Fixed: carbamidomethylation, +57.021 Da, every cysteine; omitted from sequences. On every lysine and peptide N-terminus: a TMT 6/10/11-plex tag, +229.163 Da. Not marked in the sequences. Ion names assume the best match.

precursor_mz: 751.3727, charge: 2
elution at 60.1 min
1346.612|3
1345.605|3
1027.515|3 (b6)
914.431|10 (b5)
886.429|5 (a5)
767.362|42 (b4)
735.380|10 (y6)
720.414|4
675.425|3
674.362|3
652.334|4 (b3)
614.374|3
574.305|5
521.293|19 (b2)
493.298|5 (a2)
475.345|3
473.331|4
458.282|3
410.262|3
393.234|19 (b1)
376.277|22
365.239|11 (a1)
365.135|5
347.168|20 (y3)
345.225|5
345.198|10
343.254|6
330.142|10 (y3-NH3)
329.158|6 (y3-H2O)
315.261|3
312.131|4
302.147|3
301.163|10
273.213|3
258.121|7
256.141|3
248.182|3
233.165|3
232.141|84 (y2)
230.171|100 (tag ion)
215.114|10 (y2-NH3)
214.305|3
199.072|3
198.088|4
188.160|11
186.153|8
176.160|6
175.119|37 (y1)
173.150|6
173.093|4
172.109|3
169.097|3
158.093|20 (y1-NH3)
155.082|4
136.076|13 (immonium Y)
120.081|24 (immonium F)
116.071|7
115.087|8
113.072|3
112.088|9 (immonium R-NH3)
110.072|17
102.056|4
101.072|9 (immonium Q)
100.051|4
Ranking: {"YQMDFLQDGR": "firm, 99%"}
Calculated mass: 1500.7234 Da; Mass error: +5.0 ppm; Explained intensity: 68%; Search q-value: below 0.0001; Source protein: Titin (Ttn, A2ASS6); Protein's organism: Mus musculus; Precursor neutral mass: 1500.731 Da

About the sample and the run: The sample is from Mus musculus. Sample details: material: skeletal muscle. Enzymatic digestion was performed using trypsin. The data come from Q Exactive HF.